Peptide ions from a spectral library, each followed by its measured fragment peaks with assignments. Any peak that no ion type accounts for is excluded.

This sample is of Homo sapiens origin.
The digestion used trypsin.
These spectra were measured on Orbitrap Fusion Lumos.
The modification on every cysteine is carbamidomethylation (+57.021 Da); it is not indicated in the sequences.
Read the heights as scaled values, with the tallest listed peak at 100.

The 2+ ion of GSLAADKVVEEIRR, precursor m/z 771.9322
175.118: 61% (y1+)
240.134: 24% (b3-H2O+)
258.145: 8% (b3+)
329.183: 11% (b4+)
444.303: 11% (y3+)
506.303: 6% (y8-NH3++)
514.814: 100% (y8++)
572.333: 6% (y9++)
573.346: 13% (y4+)
607.845: 9% (y10++)
643.361: 10% (y11++)
724.396: 9% (b8-H2O+)
742.412: 19% (b8+)
743.425: 8% (y13++)
762.926: 33% (p-H2O++)
763.422: 72% (p-NH3++)
784.427: 11% (y6-NH3+)
801.461: 14% (y6+)
841.482: 6% (b9+)
883.501: 7% (y7-NH3+)
970.528: 7% (b10+)
1126.620: 8% (y9-NH3+)
1197.662: 6% (y10-NH3+)
1214.692: 7% (y10+)
1268.703: 6% (y11-NH3+)
1368.747: 28% (b13+)
Posterior probability: 99%

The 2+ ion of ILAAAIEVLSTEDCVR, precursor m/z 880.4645
175.119: 30% (y1+)
185.128: 14% (int. LA)
199.180: 72% (a2+)
201.123: 18% (int. LS)
215.138: 12% (int. IE-CO)
227.174: 51% (b2+)
243.134: 12% (int. IE)
256.166: 22% (int. LAA)
298.212: 41% (b3+)
327.203: 71% (int. LAAA)
369.252: 25% (b4+)
434.217: 24% (y3+)
440.286: 36% (b5+)
549.243: 15% (y4+)
779.332: 27% (y6+)
866.369: 97% (y7+)
979.453: 100% (y8+)
1078.519: 59% (y9+)
1207.560: 86% (y10+)
1320.644: 51% (y11+)
1391.670: 41% (y12+)
Posterior probability: 99%